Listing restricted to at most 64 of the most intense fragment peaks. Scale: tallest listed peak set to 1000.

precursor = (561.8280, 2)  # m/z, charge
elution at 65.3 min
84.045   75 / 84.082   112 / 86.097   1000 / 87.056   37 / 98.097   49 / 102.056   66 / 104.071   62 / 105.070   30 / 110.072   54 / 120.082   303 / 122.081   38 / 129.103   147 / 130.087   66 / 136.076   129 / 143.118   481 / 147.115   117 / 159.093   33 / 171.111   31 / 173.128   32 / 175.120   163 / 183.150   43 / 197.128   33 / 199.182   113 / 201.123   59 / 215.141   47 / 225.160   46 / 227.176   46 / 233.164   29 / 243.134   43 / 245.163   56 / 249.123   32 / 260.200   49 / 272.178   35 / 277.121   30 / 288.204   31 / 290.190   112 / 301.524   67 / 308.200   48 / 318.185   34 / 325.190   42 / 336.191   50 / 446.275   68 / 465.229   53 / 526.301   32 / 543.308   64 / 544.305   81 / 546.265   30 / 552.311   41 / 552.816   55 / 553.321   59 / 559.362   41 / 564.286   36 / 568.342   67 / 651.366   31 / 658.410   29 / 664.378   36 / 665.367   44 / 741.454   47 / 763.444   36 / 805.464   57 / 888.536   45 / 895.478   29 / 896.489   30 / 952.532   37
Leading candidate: (cam)-LFM(ox)VLWLK
ID confidence: leaning, 75%
Lower-ranked matches: none of these (doubtful, 25%)
Measured neutral mass: 1121.641 Da
Peak annotations:
- y1, 147.115
- y2, 260.200
- y3, 446.275
- y4, 559.362
- y6, 805.464
- y7, 952.532
- b1, 171.111
- b2, 318.185
- b4, 564.286
- y1-H2O, 129.103
- y1-NH3, 130.087
- y7-CH4SO, 888.536
- b4-H2O, 546.265
- a1, 143.118
- a2, 290.190
- prec-H2O++, 552.816
- imm K-NH3, 84.082
- imm L/I, 86.097
- imm F, 120.082
- imm W, 159.093
- prec-H2O++ 13C, 553.321

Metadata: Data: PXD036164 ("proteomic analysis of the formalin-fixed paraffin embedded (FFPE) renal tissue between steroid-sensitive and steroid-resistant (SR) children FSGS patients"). Origin (species): Homo sapiens. The sample: material: kidney biopsy, formalin-fixed paraffin-embedded; clinical group: focal segmental glomerulosclerosis (children). Proteolysis was carried out with trypsin. Fragmentation was carried out by HCD, with Q Exactive HF as the instrument.